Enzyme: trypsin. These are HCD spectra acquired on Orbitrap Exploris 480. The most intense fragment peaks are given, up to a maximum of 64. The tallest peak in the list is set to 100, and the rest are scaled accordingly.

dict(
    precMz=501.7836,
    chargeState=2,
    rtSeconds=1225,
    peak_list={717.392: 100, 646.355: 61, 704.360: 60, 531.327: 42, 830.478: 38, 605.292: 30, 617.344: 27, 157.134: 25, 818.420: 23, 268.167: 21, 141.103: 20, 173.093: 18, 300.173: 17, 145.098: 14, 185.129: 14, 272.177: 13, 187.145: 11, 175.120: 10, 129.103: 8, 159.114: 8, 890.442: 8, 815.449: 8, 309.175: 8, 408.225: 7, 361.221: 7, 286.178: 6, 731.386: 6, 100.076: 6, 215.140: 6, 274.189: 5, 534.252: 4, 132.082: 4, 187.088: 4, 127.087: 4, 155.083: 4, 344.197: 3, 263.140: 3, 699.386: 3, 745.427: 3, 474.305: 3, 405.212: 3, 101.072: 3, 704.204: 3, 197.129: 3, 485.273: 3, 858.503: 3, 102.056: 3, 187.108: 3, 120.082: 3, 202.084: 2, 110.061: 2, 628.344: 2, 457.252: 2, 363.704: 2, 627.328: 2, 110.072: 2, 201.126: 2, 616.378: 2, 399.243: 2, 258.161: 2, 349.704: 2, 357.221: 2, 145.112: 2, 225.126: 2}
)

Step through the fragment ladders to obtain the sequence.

With a charge of 2+, the precursor at m/z 501.7836 amounts to 1001.553 Da as a neutral molecule.

We read the y series from the C-terminus, starting from water plus a proton (19.018):
y1 175.120: +156.102 = R
y2 274.189: +99.069 = V
y3 361.221: +87.032 = S
y4 474.305: +113.084 = L/I
y5 531.327: +57.022 = G
y6 646.355: +115.028 = D
y7 717.392: +71.037 = A
y8 830.478: +113.086 = L/I
What remains between the final y ion and the whole peptide (MH+)? 172.08 = tentatively A + T, order unknown

b series from the N-terminal end, starting value H+ (1.007):
b2 173.093: +172.086 = tentatively A + T, order unknown
b3 286.178: +113.085 = L/I

Partial sequence: <gap 172.086>LADGLSVR. L is written for L/I.

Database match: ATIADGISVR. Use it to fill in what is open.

172.086: AT, 172.085 by calculation
Total: 1001.551 Da calculated, 1001.553 Da from the precursor.

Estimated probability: 99%
Peaks accounted for: a2 145.098 | b2-H2O 155.083 | int(IA-CO) 157.134 | int(SV-CO) 159.114 | b2 173.093 | y1 175.120 | int(IA) 185.129 | int(SV) 187.108 | int(TI-CO) 187.145 | int(TI-H2O) 197.129 | int(IS) 201.126 | int(TI) 215.140 | b3-H2O 268.167 | y2 274.189 | b3 286.178 | y3-NH3 344.197 | y3 361.221 | y4 474.305 | y5 531.327 | y6-H2O 628.344 | y6 646.355 | y7-H2O 699.386 | y7 717.392 | y8 830.478